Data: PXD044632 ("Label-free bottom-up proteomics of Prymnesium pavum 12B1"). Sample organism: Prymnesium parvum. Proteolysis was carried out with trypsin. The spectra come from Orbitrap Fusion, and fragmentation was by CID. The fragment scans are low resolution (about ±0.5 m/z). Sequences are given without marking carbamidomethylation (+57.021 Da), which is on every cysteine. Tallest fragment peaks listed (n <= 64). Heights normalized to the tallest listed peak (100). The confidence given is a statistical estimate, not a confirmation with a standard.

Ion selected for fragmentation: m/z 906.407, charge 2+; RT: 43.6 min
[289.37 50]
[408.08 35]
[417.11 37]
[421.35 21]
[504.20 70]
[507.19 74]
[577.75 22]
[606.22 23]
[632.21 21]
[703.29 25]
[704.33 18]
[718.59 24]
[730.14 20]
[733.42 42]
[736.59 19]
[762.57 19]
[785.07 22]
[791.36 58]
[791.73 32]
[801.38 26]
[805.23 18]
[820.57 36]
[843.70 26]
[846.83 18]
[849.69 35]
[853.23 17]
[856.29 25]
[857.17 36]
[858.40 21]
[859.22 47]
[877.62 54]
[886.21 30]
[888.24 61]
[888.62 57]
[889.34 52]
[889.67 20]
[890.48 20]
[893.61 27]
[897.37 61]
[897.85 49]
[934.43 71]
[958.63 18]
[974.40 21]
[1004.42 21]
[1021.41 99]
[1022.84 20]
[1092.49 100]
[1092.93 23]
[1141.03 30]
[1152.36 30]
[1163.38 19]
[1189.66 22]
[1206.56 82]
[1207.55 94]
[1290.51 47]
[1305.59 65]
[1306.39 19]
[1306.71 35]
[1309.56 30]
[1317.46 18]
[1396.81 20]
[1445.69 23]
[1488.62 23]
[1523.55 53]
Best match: DEYVVNASNSTQSGAGGR, 0.99
Modifications: none
Monoisotopic mass: 1810.8082 Da
Protein match: Serine/threonine-protein phosphatase (AB1Y20_015280, A0AB34K029)
Protein positions: 306-323
Precursor neutral mass: 1810.799 Da
Peak annotations: 417.11: y5; 504.20: y6; 632.21: y7; 733.42: y8; 820.57: y9; 934.43: y10; 1021.41: y11; 1092.49: y12; 1206.56: y13; 1305.59: y14; 408.08: b3; 507.19: b4; 606.22: b5; 791.36: b7; 1523.55: b15; 1004.42: y11-NH3; 703.29: b6-NH3; 974.40: b9-H2O; 1163.38: b11-NH3; 1290.51: b12-H2O; 897.37: parent-H2O^2